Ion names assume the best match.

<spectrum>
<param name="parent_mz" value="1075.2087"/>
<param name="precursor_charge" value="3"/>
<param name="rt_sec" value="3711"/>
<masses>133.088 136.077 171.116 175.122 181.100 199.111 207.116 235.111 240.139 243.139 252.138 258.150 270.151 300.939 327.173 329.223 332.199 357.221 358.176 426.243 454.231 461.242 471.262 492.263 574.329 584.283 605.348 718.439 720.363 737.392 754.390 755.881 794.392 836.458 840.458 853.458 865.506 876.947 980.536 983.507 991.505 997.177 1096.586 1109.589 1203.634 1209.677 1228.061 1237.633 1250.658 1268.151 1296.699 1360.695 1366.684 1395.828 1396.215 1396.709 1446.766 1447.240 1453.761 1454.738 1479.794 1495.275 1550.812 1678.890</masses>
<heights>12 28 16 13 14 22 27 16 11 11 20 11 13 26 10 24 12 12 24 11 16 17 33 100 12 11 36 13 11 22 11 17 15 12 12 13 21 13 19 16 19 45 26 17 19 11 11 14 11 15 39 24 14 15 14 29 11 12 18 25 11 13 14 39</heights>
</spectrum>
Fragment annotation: 175.122 y1 +R | 492.263 y4 +PGY | 605.348 y5 +L | 718.439 y6 +I | 865.506 y7 +F | 980.536 y8 +D | 1109.589 y9 +E | 1237.633 y10 +Q | 1366.684 y11 +E | 1550.812 y13 +AL | 1203.634 y21 2+ | 1268.151 y22 2+ +E | 1360.695 y24 2+ +GQ | 1396.215 y25 2+ +A | 1495.275 y27 2+ +PT | 997.177 y27 3+ | 235.111 b2 +YA | 207.116 a2 | 252.138 int APT-H2O | 270.151 int APT | 327.173 int PTAG | 332.199 int FAL | 358.176 int TAGQ | 136.077 imm(Y) | 1396.709 y25 2+ isotope
Rank 1: YAPTAGQEASQLATHFALEQEDFILPGYR
Assignment confidence: 90%
PTMs: none; Chemical formula: C146H215N37O46; Theoretical neutral mass: 3222.5622 Da; Cleavages seen: 15 of 28; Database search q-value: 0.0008; Protein: Pyruvate dehydrogenase E1 component subunit alpha (pdhA, A0A1D2LH44); Protein positions: 78-106; Specificity: one end was not made by the enzyme; Stretches of unproven order: Y1-A2, P3-T4, G6-Q7, A9-F16, A17-L18, P26-Y28

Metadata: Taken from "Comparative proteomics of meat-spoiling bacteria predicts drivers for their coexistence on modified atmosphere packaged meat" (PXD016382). Sample details: material: bacterial cells; medium: meat simulation medium; time: exponential growth phase. The proteins were cleaved with trypsin. Acquisition details: instrument Q Exactive HF-X, fragmentation HCD.